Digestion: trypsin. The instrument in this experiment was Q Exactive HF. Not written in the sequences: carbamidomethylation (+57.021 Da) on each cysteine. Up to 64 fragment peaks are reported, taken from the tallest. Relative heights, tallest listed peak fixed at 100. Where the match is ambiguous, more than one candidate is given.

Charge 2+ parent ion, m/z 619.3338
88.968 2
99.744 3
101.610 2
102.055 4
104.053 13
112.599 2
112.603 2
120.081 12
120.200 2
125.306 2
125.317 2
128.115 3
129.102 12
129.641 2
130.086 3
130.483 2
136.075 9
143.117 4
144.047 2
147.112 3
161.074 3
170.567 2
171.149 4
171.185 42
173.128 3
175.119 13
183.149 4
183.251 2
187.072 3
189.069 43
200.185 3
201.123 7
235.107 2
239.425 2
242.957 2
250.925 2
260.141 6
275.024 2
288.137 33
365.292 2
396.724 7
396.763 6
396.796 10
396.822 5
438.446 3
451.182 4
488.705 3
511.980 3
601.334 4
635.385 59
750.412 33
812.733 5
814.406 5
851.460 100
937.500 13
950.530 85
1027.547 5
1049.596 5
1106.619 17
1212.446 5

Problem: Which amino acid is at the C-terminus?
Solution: R = arginine.

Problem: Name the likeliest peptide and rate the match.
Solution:
- MGVVTDYALIR, 99%

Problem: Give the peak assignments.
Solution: 851.460 is y7, 950.530 is y8, 635.385 is y5, 189.069 is b2, 750.412 is y6, 288.137 is b3, 1106.619 is y10, 104.053 is imm. M, 175.119 is y1, 136.075 is imm. Y, 201.123 is int(VT), 260.141 is a3, 1049.596 is y9, 451.182 is int(TDYA), 173.128 is int(VT-CO), 161.074 is a2, 235.107 is int(YA)

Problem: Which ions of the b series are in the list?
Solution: b2 and b3.

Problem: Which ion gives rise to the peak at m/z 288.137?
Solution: Ion: b3. m/z: 288.137. Corresponds to the first 3 residues (MGV), charge 1+.

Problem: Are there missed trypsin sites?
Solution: Zero missed sites.

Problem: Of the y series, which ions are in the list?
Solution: y1, y5, y6, y7, y8, y9 and y10.